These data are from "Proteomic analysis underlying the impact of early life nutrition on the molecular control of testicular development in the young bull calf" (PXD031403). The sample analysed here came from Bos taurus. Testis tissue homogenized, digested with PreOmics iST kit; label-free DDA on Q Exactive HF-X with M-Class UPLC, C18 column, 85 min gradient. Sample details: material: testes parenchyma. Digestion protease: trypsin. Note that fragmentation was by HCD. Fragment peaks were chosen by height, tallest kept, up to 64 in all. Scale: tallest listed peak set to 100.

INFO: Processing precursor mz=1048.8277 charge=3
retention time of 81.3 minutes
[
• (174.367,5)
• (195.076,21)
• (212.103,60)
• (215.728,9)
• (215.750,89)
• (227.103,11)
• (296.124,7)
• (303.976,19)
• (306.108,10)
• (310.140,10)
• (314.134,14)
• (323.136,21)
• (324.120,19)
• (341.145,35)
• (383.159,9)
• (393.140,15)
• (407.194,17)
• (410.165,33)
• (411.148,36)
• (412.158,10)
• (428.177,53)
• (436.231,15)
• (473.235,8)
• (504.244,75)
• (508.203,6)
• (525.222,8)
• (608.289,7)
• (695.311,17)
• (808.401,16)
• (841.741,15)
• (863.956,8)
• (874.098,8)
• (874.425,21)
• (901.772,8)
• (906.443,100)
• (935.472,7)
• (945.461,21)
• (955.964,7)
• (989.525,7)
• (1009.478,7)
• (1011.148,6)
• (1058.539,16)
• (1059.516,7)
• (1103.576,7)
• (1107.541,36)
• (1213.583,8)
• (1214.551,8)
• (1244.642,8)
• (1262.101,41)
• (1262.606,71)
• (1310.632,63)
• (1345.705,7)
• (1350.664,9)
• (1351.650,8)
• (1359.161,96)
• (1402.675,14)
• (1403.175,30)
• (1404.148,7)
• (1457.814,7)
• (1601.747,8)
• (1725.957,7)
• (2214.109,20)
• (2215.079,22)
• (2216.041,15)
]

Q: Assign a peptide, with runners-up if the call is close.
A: NPESPPPPDPAWEEQQTSVLHLSGDNFR
Reliability: firm
Not ruled out: none in contention

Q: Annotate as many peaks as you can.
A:
y3	436.231
y5	608.289
y6	695.311
y7	808.401
y8	945.461
y8++	473.235
y9	1058.539
y11	1244.642
y12	1345.705
y19	2214.109
y19++	1107.541
y21++	1213.583
y22++	1262.101
y23++	1310.632
y24++	1359.161
y25++	1402.675
b2	212.103
b3	341.145
b4	428.177
b5	525.222
y5-NH3++	296.124
y24-NH3++	1350.664
b2-NH3	195.076
b3-H2O	323.136
b3-NH3	324.120
b4-H2O	410.165
b4-NH3	411.148
b5-NH3	508.203
b26-H2O++	1403.175
int PE	227.103
int PPD	310.140
int PES	314.134
int PPPD	407.194
y22++ iso1	1262.606

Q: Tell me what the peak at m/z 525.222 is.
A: Ion b5 is the peak at m/z 525.222: the first 5 residues (NPESP), charge 1+.

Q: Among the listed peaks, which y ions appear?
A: y3, y5, y6, y7, y8, y9, y11, y12, y19, y21, y22, y23, y24 and y25.